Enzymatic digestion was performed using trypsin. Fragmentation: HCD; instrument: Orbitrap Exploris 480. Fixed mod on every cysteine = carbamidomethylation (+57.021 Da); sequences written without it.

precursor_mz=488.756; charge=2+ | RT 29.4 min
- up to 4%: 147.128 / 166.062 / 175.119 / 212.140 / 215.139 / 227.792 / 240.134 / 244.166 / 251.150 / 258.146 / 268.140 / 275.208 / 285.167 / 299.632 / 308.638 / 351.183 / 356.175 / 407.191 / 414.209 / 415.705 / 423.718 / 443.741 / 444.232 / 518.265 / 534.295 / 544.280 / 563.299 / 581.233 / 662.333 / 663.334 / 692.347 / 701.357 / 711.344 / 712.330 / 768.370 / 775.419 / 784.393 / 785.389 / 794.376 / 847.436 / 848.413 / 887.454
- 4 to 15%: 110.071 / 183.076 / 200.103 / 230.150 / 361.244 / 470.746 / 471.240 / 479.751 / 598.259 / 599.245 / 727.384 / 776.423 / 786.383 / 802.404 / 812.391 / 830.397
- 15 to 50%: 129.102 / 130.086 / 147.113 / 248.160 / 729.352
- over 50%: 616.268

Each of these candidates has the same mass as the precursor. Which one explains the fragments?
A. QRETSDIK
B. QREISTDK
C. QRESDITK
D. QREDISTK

C, namely QRESDITK.

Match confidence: almost certain, 99%
Fragment ions: 147.113 is y1; 248.160 is y2; 361.244 is y3; 563.299 is y5; 692.347 is y6; 285.167 is b2; 414.209 is b3; 616.268 is b5; 308.638 is b5++; 729.352 is b6; 830.397 is b7; 415.705 is b7++; 129.102 is y1-H2O; 130.086 is y1-NH3; 230.150 is y2-H2O; 268.140 is b2-NH3; 598.259 is b5-H2O; 599.245 is b5-NH3; 299.632 is b5-H2O++; 711.344 is b6-H2O; 712.330 is b6-NH3; 356.175 is b6-H2O++; 812.391 is b7-H2O; 407.191 is b7-NH3++; 701.357 is a6; 802.404 is a7; 479.751 is parent-H2O++; 215.139 is internal-IT